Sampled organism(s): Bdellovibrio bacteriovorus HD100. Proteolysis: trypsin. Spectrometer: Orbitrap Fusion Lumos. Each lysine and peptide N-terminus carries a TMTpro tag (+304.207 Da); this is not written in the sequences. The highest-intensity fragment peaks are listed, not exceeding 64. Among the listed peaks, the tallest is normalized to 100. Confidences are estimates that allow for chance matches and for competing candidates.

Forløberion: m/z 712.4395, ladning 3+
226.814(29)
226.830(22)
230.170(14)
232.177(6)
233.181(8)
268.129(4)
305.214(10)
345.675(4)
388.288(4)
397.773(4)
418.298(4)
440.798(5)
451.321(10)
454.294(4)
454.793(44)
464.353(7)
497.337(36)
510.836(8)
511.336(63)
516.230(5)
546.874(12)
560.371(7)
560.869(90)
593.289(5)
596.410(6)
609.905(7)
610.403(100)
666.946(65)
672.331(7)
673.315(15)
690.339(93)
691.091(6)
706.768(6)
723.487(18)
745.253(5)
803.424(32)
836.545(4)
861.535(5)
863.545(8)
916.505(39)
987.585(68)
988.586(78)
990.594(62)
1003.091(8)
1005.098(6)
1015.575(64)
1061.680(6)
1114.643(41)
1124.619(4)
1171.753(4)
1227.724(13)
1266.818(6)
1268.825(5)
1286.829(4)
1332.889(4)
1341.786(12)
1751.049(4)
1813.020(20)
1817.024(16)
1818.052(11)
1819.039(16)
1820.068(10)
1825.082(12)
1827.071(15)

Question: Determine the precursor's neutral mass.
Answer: Neutral mass: 2134.297 Da; formula: (m/z − 1.00728) × 3.

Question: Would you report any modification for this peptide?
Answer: No.

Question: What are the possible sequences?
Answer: GKNIVVIIPSTTER
ID confidence: 99%
Other possibilities: none

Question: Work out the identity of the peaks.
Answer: 593.29 y(5) | 690.34 y(6) | 345.68 y(6)++ | 803.42 y(7) | 916.51 y(8) | 1015.58 y(9) | 1114.64 y(10) | 1227.72 y(11) | 397.77 b(2)++ | 454.79 b(3)++ | 511.34 b(4)++ | 560.87 b(5)++ | 610.40 b(6)++ | 1332.89 b(7) | 666.95 b(7)++ | 723.49 b(8)++ | 672.33 y(6)-H2O | 673.32 y(6)-NH3 | 706.77 parent-NH3+++ | 516.23 int(PSTTE) | 305.21 cleaved tag

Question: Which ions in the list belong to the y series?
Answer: y5, y6, y7, y8, y9, y10 and y11.